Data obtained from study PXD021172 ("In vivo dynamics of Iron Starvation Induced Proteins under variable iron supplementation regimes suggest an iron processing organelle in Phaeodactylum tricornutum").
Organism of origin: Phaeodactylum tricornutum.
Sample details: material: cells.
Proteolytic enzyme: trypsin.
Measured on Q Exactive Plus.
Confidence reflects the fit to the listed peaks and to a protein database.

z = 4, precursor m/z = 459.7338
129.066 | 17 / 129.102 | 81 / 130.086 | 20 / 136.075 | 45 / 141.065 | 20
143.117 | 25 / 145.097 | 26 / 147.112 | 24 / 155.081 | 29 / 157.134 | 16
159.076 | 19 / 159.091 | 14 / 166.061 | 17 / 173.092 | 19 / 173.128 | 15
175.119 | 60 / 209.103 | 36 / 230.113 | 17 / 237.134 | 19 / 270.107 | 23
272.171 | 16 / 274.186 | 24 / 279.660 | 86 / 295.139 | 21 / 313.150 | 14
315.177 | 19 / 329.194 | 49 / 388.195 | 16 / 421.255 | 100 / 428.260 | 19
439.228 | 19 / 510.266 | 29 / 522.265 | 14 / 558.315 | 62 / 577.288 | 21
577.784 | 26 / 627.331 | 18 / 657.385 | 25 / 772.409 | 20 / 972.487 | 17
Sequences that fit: {"QGTAVAHQAAEDVHFVR": "99%"}
Modified residues: none; Formula: C79H122N26O25; Theoretical neutral mass: 1834.9074 Da; Backbone bonds with an ion: 8 of 16; Source protein: Uncharacterized protein (PTTT1_LOCUS14237, A0A8J9S2C8); Precursor neutral mass: 1834.906 Da
Marked peaks:
129.066 | 17 [?] / 129.102 | 81 [?] / 130.086 | 20 [?] / 136.075 | 45 [?] / 141.065 | 20 [int(GT-H2O)]
143.117 | 25 [?] / 145.097 | 26 [int(TA-CO)] / 147.112 | 24 [?] / 155.081 | 29 [int(TA-H2O)] / 157.134 | 16 [?]
159.076 | 19 [int(GT)] / 159.091 | 14 [?] / 166.061 | 17 [?] / 173.092 | 19 [int(TA)] / 173.128 | 15 [?]
175.119 | 60 [y(1)] / 209.103 | 36 [int(AH)] / 230.113 | 17 [int(GTA)] / 237.134 | 19 [int(VH)] / 270.107 | 23 [b(3)-NH3]
272.171 | 16 [?] / 274.186 | 24 [y(2)] / 279.660 | 86 [y(4)^2] / 295.139 | 21 [?] / 313.150 | 14 [?]
315.177 | 19 [?] / 329.194 | 49 [y(5)^2] / 388.195 | 16 [b(8)-H2O^2] / 421.255 | 100 [y(3)] / 428.260 | 19 [?]
439.228 | 19 [b(5)-H2O] / 510.266 | 29 [b(6)-H2O] / 522.265 | 14 [y(9)^2] / 558.315 | 62 [y(4)] / 577.288 | 21 [y(10)-H2O^2]
577.784 | 26 [y(10)-NH3^2] / 627.331 | 18 [?] / 657.385 | 25 [y(5)] / 772.409 | 20 [y(6)] / 972.487 | 17 [y(8)]